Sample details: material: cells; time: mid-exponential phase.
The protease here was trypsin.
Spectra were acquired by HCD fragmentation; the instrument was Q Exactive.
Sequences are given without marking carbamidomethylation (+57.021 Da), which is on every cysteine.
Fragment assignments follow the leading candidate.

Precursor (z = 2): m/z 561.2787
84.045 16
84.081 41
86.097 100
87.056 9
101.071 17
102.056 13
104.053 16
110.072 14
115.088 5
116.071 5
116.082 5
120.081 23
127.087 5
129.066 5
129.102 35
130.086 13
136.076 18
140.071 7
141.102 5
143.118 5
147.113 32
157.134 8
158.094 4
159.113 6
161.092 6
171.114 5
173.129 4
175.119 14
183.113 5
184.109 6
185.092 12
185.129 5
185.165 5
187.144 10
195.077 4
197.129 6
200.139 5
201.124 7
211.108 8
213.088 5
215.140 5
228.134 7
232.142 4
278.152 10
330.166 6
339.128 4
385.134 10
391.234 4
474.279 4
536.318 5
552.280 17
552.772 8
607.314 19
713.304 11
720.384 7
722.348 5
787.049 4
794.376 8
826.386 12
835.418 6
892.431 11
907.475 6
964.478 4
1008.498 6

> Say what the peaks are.
imm. E-H2O: 84.045
imm. K-NH3: 84.081
imm. L/I: 86.097
a1: 101.071
imm. E: 102.056
imm. M: 104.053
y1-H2O: 129.102
y1-NH3: 130.086
y1: 147.113
internal LS-CO: 173.129
internal LS-H2O: 183.113
internal LS: 201.124
b2-NH3: 213.088
y2: 278.152
internal LSE: 330.166
b4-NH3: 385.134
y3: 391.234
precursor-H2O²⁺: 552.280
precursor-NH3²⁺: 552.772
y5: 607.314
b7-H2O: 713.304
y6: 720.384
b8-H2O: 826.386
y7: 835.418
y8: 892.431

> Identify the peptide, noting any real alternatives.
{"QTGDLSEIMK": 0.99}

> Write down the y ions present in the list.
y1, y2, y3, y5, y6, y7 and y8.

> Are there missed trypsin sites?
None.

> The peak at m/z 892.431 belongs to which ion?
m/z: 892.431 | Ion: y8 | Description: the last 8 residues (GDLSEIMK), charge 1+

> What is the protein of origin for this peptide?
Malic enzyme, NAD binding domain protein (ANACAC_02022, B0MEM7, Anaerostipes caccae), residues 243 to 252.